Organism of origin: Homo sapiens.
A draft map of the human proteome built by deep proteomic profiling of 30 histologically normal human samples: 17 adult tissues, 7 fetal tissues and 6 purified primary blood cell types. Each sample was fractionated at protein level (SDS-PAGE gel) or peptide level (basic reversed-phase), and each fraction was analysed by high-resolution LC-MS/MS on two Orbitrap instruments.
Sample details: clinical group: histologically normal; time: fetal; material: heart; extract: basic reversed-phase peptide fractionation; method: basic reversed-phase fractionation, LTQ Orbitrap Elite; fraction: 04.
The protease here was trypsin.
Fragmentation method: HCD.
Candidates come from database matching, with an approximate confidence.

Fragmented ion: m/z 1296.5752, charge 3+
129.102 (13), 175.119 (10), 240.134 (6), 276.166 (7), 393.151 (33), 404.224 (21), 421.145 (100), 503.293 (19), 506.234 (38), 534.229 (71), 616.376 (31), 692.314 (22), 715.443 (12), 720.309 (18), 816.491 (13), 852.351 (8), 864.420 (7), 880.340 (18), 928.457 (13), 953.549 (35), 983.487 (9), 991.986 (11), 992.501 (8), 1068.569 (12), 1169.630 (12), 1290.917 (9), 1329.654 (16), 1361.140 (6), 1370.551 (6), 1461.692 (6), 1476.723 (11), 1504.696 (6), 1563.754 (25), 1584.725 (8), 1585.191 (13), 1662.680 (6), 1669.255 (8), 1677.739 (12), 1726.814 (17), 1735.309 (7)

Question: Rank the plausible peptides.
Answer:
* (pyro)-QDGHLWC(cam)STTSNYEQDQKYSFC(cam)TDHTVLVQTR	0.99

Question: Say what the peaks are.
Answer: y_1 = 175.119, y_2 = 276.166, y_3 = 404.224, y_4 = 503.293, y_5 = 616.376, y_6 = 715.443, y_7 = 816.491, y_8 = 953.549, y_9 = 1068.569, y_10 = 1169.630, y_11 = 1329.654, y_12 = 1476.723, y_13 = 1563.754, y_14 = 1726.814, y_16^2+ = 991.986, y_25^2+ = 1504.696, y_27^2+ = 1677.739, b_4 = 421.145, b_5 = 534.229, b_6 = 720.309, b_7 = 880.340, b_12 = 1370.551, a_4 = 393.151, a_5 = 506.234, a_6 = 692.314

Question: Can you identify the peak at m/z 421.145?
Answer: At m/z 421.145: b_4, corresponding to the first 4 residues (QDGH), charge 1+.